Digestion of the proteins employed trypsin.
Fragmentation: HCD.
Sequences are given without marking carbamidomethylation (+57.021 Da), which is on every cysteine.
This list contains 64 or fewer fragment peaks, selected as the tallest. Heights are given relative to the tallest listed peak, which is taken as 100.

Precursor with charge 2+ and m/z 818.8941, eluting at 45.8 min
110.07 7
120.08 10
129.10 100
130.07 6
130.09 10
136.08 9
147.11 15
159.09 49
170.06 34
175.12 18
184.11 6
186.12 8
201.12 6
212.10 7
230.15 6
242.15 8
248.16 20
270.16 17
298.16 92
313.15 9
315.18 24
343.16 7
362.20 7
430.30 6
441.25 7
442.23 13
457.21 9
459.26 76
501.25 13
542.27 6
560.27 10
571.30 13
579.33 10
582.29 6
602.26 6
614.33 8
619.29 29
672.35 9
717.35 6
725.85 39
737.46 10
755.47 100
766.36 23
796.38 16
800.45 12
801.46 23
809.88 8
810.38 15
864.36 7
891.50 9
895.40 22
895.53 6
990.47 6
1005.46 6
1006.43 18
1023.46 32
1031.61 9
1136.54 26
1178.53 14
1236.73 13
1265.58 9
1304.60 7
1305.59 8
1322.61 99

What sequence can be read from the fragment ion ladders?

A precursor at m/z 818.8941 with charge 2+ means a neutral mass of 1635.774 Da.

The y ladder begins at 19.018 (water plus a proton) and is read from the C-terminus:
y1 147.11: +128.09 = K
y2 248.16: +101.05 = T
y3 362.20: +114.04 = N
y4 459.26: +97.06 = P
y5 619.29: +160.03 = C(+57.02)
y6 766.36: +147.07 = F
y7 895.40: +129.04 = E
y8 1023.46: +128.06 = Q
y9 1136.54: +113.08 = L/I
y10 1265.58: +129.04 = E
y11 1322.61: +57.03 = G
Going from the last y ion to the whole peptide (MH+): 314.17 = perhaps K + W (order unknown)

Here is the b series, read from the N-terminus and starting from a proton (1.007):
b2 315.18: +314.17 = perhaps K + W (order unknown)
b? 501.25: +186.07 = perhaps W, or A + D, or E + G (order unknown)
b? 614.33: +113.08 = L/I
b? 1178.53: +564.20 = a gap, left open

Putting the steps together: <314.17>GELQEFCPNTK. This is not a full sequence. I and L are not distinguished.

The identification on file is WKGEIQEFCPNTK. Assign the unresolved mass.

WK weighs 314.174, for the gap of 314.17.
Its calculated mass is 1635.772 Da, and the precursor gives 1635.774.

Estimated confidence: 0.99
Assignments: 120.08 = imm. F, 129.10 = y_1-H2O, 130.09 = y_1-NH3, 147.11 = y_1, 159.09 = imm. W, 184.11 = internal PN-CO, 186.12 = internal KG, 212.10 = internal PN, 230.15 = y_2-H2O, 242.15 = internal IQ, 248.16 = y_2, 298.16 = b_2-NH3, 313.15 = internal PNT, 315.18 = b_2, 362.20 = y_3, 441.25 = y_4-H2O, 442.23 = y_4-NH3, 459.26 = y_4, 501.25 = b_4, 602.26 = y_5-NH3, 614.33 = b_5, 619.29 = y_5, 725.85 = y_12++, 766.36 = y_6, 809.88 = precursor-H2O++, 810.38 = precursor-NH3++, 895.40 = y_7, 1005.46 = y_8-H2O, 1006.43 = y_8-NH3, 1023.46 = y_8, 1136.54 = y_9, 1178.53 = b_9, 1265.58 = y_10, 1304.60 = y_11-H2O, 1305.59 = y_11-H2O 13C, 1322.61 = y_11